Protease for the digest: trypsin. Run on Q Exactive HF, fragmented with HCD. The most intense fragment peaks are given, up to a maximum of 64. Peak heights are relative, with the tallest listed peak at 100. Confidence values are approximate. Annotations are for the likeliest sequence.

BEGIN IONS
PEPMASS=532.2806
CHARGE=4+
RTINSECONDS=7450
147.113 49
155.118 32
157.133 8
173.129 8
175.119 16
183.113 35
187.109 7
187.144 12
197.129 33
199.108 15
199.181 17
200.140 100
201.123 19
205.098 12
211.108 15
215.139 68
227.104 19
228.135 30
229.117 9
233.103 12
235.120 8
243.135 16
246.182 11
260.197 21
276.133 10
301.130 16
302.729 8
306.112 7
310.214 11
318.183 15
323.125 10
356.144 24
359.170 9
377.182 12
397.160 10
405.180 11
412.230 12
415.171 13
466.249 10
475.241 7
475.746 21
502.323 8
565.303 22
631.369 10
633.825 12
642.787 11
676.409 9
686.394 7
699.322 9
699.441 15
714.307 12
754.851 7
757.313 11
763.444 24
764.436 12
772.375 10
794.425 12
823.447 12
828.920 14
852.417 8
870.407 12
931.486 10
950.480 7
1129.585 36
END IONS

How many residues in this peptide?
Residues: 17.

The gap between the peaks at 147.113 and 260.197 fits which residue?
The gap equals 113.084 and corresponds to leucine or isoleucine (L/I), which has a residue mass of 113.084.

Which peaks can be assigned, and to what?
{"147.113": "y1", "187.144": "y3^2+", "200.140": "a2", "211.108": "b2-NH3", "228.135": "b2", "260.197": "y2", "415.171": "int. NYH", "466.249": "y7^2+", "502.323": "y4", "565.303": "y9^2+", "631.369": "y5", "633.825": "y10^2+", "757.313": "int. PTHYEE", "772.375": "y12^2+", "794.425": "y6", "828.920": "y13^2+", "931.486": "y7", "1129.585": "y9"}

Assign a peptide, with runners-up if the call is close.
NIEILNYHPTHYEELLK
Reliability: 0.99

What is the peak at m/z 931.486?
m/z 931.486: y7, the last 7 residues (HYEELLK), charge 1+.

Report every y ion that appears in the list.
y1, y2, y3, y4, y5, y6, y7, y9, y10, y12 and y13.

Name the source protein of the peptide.
glucuronosyltransferase (ugt-12, O01614, Caenorhabditis elegans), residues 72 to 88 (shared; other genes: 1).

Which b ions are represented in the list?
b2.